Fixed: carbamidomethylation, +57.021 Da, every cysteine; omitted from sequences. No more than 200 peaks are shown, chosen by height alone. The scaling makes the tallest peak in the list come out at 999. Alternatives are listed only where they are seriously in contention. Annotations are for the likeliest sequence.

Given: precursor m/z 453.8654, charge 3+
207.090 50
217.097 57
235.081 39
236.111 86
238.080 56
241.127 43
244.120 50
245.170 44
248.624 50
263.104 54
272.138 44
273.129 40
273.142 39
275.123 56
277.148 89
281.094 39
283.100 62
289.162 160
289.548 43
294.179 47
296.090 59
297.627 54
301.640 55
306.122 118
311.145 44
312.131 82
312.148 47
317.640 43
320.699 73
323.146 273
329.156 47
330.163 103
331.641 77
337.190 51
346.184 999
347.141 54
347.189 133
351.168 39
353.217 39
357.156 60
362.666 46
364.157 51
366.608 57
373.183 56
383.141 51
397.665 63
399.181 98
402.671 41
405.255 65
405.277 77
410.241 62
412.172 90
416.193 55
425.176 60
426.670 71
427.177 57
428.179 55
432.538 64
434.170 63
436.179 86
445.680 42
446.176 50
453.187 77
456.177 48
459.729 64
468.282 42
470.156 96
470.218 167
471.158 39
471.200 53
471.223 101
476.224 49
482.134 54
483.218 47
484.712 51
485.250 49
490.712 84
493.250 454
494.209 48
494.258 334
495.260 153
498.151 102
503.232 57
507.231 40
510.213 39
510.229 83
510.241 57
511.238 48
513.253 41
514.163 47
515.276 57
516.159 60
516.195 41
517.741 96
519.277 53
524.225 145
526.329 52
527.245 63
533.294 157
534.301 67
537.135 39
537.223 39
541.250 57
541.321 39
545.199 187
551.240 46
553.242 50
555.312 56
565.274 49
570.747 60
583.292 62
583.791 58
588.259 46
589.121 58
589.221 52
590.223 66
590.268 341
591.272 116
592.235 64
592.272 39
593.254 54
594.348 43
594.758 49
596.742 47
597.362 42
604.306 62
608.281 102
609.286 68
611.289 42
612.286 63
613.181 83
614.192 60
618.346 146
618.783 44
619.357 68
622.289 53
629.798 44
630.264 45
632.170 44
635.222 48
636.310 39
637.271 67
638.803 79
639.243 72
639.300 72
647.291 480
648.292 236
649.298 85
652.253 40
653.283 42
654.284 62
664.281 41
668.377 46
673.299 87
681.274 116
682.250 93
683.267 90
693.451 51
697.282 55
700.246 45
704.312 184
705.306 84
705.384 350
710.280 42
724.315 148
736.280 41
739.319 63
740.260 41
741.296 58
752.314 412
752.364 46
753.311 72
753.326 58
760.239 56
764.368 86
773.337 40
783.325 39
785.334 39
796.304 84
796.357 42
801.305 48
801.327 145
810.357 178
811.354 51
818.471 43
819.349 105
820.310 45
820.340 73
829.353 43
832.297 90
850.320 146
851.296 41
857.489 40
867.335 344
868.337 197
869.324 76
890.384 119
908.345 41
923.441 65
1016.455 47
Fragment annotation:
289.162  y2+ +NR
346.184  y3+ +G
493.250  y4+ +F
590.268  y5+ +D(-18.01)
647.291  y6+ +G
704.312  y7+ +G
819.349  y8+ +D
890.384  y9+ +A
323.146  b3+ +ANH
470.218  b4+ +F
541.250  b5+ +A
357.156  b7++ +DG
867.335  b9+ +GD(-18.01)
434.170  b9++
272.138  y2-NH3+
329.156  y3-NH3+
476.224  y4-NH3+
630.264  y6-NH3+
801.327  y8-H2O+
510.229  y10-H2O++
306.122  b3-NH3+
524.225  b5-NH3+
639.243  b6-NH3+
752.314  b8-H2O+
850.320  b9-NH3+
513.253  a5+
471.200  internal HFAD
347.189  y3+ 13C
471.223  b4+ 13C
591.272  y5+ 13C
592.272  y5+ 13C2
648.292  y6+ 13C
649.298  y6+ 13C2
753.311  b8-H2O+ 13C
868.337  b9+ 13C
Best hit: ANHFADGGD(-18.01)FGNR
Confidence: 85%
PTMs: dehydration on D9 | Precursor error: -0.6 ppm | Bonds covered: 9 of 12 | Residues whose order the peaks leave open: A1-H3, N12-R13

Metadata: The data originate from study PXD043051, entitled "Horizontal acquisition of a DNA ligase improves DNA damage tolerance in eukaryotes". In terms of species, the sample is from Adineta vaga. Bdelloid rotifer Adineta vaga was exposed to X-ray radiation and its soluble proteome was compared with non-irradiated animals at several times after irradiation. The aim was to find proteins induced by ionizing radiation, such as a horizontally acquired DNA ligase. The enzyme used for digestion was trypsin. Data acquired on timsTOF Pro.